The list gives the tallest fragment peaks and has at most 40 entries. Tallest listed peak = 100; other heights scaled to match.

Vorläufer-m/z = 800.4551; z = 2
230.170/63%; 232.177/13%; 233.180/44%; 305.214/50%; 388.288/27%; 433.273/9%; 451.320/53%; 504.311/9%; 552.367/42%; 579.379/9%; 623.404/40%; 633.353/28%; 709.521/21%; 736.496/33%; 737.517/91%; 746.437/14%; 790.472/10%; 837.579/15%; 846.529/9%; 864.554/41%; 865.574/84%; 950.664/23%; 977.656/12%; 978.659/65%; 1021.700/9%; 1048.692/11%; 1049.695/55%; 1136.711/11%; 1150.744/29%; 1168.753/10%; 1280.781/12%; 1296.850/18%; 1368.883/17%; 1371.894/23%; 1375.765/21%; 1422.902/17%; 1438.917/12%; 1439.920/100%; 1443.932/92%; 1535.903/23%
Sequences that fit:
  (+304.21)-GAAELM(+15.99)QQK(+304.21) (0.90)
Molecular formula: C56[13C]14H120N14[15N]4O21S
Share of listed intensity explained: 14%
Source protein: Betaine--homocysteine S-methyltransferase 1 (Bhmt, O35490)
Taxon: Mus musculus
Measured neutral mass: 1598.896 Da
Order taken from the database: G1-A2, M6-Q7
Fragment ions: 305.21 is whole tag, 433.27 is b_2, 451.32 is y_1, 504.31 is b_3, 579.38 is y_2, 633.35 is b_4, 746.44 is b_5, 790.47 is y_4-CH4SO

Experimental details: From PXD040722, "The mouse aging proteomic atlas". The analysed material came from Mus musculus. Experimental condition: strain: C57BL/6J; genotype: wild type; mixed in run: ages 6, 15, 24 and 30 months. Digestion: trypsin. Instrument of acquisition: Orbitrap Fusion Lumos.